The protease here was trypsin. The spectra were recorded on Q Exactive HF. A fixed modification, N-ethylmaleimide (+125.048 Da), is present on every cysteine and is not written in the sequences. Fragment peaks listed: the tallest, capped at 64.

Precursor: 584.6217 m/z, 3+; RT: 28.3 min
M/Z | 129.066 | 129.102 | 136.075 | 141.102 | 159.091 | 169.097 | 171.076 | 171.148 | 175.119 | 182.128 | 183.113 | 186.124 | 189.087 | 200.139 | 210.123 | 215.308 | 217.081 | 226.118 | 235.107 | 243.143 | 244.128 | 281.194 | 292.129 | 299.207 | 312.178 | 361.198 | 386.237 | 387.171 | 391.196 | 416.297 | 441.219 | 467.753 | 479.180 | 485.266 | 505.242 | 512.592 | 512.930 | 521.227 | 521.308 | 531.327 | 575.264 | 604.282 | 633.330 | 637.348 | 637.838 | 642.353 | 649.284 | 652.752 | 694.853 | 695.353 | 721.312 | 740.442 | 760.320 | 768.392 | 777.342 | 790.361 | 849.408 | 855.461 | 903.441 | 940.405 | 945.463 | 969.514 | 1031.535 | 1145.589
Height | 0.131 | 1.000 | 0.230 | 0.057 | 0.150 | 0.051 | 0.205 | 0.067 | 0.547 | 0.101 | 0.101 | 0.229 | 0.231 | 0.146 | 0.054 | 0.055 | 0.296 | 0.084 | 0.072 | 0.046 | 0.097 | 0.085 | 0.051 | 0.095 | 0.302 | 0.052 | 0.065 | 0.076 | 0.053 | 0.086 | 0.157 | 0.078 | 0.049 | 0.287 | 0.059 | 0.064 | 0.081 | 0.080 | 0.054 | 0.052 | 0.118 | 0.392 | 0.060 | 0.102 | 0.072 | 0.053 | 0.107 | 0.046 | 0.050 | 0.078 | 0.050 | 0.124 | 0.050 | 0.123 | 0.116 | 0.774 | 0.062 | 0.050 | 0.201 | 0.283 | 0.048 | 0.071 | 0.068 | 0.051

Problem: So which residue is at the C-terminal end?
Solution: That is arginine (R).

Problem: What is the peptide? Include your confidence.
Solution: TDFDKNKIWYEHR (confidence 0.99)

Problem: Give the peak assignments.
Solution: 136.08: immonium Y | 159.09: immonium W | 175.12: y1 | 189.09: a2 | 217.08: b2 | 243.14: int KN | 244.13: int DK | 312.18: y2 | 387.17: y5-NH3++ | 391.20: int FDK | 441.22: y3 | 479.18: b4 | 505.24: int FDKN | 512.59: y11+++ | 512.93: y11+++ 13C | 604.28: y4 | 637.35: y9++ | 694.85: y10++ | 695.35: y10++ 13C | 721.31: b6 | 768.39: y11++ | 790.36: y5 | 849.41: b7 | 903.44: y6 | 945.46: b8-NH3 | 1031.54: y7 | 1145.59: y8